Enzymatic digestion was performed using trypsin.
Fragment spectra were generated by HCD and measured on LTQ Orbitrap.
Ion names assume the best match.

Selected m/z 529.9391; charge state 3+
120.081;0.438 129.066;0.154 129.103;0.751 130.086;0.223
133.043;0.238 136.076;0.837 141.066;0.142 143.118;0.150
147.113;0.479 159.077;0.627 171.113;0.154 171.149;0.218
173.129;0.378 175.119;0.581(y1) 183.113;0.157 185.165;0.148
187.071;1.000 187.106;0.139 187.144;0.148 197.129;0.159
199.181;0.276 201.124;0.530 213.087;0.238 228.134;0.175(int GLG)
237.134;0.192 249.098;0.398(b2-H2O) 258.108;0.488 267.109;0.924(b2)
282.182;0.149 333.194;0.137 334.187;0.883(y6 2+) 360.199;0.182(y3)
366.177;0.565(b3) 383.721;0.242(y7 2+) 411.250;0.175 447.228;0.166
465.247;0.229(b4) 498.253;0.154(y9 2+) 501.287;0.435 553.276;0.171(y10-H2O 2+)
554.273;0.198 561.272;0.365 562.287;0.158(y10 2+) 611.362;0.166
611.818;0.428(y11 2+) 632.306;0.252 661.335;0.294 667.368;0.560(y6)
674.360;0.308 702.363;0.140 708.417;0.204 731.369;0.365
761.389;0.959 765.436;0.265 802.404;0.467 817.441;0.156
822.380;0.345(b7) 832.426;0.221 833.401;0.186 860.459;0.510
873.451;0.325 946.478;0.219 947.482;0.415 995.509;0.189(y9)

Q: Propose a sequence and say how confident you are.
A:
1) [+42.0106]-SHVVQNDVHGLGQR (prob. 0.99)

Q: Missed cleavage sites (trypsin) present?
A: Zero.

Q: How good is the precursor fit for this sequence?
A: The error is +2.6 ppm, given a calculated m/z of 529.9377.